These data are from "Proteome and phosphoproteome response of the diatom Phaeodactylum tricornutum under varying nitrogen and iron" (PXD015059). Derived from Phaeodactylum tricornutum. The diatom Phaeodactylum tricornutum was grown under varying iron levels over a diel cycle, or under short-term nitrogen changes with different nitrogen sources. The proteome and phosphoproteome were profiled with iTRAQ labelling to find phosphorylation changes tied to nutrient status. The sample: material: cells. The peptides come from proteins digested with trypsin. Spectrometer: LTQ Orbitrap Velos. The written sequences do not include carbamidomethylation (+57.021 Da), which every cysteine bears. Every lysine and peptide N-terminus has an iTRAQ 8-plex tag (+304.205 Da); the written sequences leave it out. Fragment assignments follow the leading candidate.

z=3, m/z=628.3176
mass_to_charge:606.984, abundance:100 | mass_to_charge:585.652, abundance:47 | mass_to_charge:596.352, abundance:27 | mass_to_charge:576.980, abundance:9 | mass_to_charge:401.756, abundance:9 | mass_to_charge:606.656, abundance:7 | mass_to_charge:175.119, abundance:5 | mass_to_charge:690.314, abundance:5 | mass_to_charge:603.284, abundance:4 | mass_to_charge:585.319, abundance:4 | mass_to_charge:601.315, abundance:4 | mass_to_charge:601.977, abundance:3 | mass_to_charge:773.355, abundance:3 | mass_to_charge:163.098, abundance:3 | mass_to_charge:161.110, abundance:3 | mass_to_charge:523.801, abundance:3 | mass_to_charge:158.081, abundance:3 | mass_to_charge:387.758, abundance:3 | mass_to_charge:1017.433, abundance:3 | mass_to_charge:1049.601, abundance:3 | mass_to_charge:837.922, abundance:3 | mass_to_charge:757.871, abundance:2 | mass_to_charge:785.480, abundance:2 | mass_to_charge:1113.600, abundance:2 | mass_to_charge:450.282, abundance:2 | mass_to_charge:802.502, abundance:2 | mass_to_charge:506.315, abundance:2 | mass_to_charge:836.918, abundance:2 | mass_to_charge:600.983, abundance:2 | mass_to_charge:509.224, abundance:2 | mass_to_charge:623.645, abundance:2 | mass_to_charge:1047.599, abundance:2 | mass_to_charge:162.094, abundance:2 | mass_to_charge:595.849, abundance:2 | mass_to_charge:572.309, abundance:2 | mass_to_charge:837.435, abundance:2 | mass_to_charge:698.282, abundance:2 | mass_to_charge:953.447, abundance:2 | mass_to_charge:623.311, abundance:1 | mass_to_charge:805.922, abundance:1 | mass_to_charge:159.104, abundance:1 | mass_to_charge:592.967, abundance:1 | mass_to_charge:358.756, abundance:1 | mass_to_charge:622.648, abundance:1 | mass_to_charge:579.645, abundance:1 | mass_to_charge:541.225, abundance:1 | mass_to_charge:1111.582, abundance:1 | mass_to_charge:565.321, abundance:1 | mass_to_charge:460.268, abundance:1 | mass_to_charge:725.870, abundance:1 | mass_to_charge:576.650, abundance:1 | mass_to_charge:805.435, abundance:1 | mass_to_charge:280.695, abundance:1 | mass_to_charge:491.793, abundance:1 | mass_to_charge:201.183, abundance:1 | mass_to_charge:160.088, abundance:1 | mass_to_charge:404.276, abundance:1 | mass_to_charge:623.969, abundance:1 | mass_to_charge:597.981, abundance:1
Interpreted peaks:
175.12: y(1)
280.70: b(2)++
401.76: b(4)++
404.28: b(1)
450.28: b(5)++
509.22: y(10)-CH4SO++
523.80: b(6)++
541.23: y(10)++
603.28: y(6)
606.98: p-CH4SO+++
622.65: p-NH3+++
690.31: y(7)
773.36: y(8)-CH4SO
785.48: b(4)-NH3
802.50: b(4)
1017.43: y(10)-CH4SO
Match: VRLEPM(ox)M(ox)SGGGQER - fairly confident, 90%
Elemental formula: C69[13C]7H131N24[15N]O26S2
Theoretical neutral mass: 1881.9344 Da
Mass error: -1.8 ppm
Matched intensity: 47%
Measured neutral mass: 1881.931 Da
Stretches of unproven order: L3-E4, G9-E13